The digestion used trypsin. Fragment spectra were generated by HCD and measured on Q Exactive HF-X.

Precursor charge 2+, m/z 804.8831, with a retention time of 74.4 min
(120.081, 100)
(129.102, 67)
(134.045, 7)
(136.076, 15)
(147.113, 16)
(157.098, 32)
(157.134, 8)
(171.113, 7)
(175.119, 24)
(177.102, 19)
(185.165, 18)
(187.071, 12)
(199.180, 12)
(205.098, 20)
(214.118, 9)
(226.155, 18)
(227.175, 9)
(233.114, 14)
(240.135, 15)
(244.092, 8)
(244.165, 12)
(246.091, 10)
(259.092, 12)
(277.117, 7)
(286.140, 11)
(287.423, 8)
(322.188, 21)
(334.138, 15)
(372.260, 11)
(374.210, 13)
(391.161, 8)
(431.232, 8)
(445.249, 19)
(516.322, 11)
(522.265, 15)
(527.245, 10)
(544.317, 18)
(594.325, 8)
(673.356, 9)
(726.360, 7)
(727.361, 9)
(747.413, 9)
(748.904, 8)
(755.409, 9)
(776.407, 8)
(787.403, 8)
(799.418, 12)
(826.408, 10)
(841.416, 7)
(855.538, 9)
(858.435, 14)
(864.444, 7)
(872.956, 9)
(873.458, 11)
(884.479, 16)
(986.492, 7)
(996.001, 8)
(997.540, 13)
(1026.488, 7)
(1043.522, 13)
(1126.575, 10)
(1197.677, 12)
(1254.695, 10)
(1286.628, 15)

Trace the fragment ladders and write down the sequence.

Taking the precursor at m/z 804.8831 with its charge of 2+, we get a neutral mass of 1607.752 Da.

Beginning at a proton (1.007), read the b ions from the N-terminus:
b2 227.175: +226.168 = perhaps L/I + L/I
b3 374.210: +147.035 = M(+15.99)
b4 445.249: +71.039 = A
b5 544.317: +99.068 = V
b6 673.356: +129.039 = E
b7 787.403: +114.047 = N
b8 858.435: +71.032 = A
b9 986.492: +128.057 = Q
b10 1043.522: +57.030 = G
What is left from the last b ion to MH+ less water: 547.23 = a stretch that the mass alone does not identify

Sequence with mass gaps: (226.168 Da)M[+15.9949]AVENAQG(547.23 Da).

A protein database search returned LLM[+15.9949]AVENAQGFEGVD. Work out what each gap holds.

The gap of 226.168 is LL, calculated 226.168.
The gap of 547.23 is FEGVD, calculated 547.228.
The whole peptide comes to 1607.750 Da, against 1607.752 measured.

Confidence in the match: high, 99%
Identified fragments: 120.081 immonium F | 134.045 y1+ | 199.180 a2+ | 227.175 b2+ | 233.114 y2+ | 286.140 EGV internal | 334.138 GFE internal | 374.210 b3+ | 391.161 GFEG internal | 431.232 LM[+15.9949]AV internal | 445.249 b4+ | 516.322 a5+ | 544.317 b5+ | 673.356 b6+ | 787.403 b7+ | 841.416 b8-NH3+ | 858.435 b8+ | 986.492 b9+ | 1026.488 b10-NH3+ | 1043.522 b10+